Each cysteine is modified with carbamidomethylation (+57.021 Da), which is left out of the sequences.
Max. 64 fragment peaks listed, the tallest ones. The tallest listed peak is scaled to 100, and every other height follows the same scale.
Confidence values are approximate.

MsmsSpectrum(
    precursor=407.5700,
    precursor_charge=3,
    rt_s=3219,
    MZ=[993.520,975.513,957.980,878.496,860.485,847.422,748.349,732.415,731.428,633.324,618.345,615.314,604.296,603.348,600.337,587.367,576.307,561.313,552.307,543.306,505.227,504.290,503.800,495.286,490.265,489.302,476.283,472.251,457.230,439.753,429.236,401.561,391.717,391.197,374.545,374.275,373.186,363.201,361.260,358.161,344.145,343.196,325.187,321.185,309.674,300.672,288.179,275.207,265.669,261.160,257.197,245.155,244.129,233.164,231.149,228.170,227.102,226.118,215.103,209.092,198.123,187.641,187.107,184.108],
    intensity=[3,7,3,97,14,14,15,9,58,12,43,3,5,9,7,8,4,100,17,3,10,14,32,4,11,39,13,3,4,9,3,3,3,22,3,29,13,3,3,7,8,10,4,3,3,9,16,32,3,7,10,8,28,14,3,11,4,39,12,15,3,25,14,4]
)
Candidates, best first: {"VDKFLEDVKK": "very high, 99%"}
PTMs: none
Formula: C56H93N13O17
Calculated mass: 1219.6812 Da
Protein: Alpha-1-antitrypsin (SERPINA1, P01009)
Position in protein: 151-160
Neutral mass: 1219.688 Da
Ion assignments: y9++ 561.313, y7 878.496, y6 731.428, y5 618.345, y4 489.302, y8++ 503.800, y2 275.207, y3 374.275, int DK 244.129, y3++ 187.641, int DKF 391.197, y9-H2O++ 552.307, b7 847.422, a2 187.107, int FL-CO 233.164, y7-H2O 860.485, b2 215.103, int VK 228.170, b4 490.265, int FLED 505.227, b3 343.196, y2-H2O 257.197, y7++ 439.753, y5-H2O++ 300.672, b5 603.348, int EDV 344.145, y4++ 245.155, int FL 261.160, y5-H2O 600.337, int LED 358.161, y8-NH3++ 495.286, int LEDV 457.230, b3-H2O 325.187, y5++ 309.674, y9+++ 374.545, b4-H2O 472.251, p-H2O+++ 401.561

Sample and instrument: Sample origin: Homo sapiens. Experimental condition: material: cerebrospinal fluid microvesicles. How were the ions fragmented? By HCD.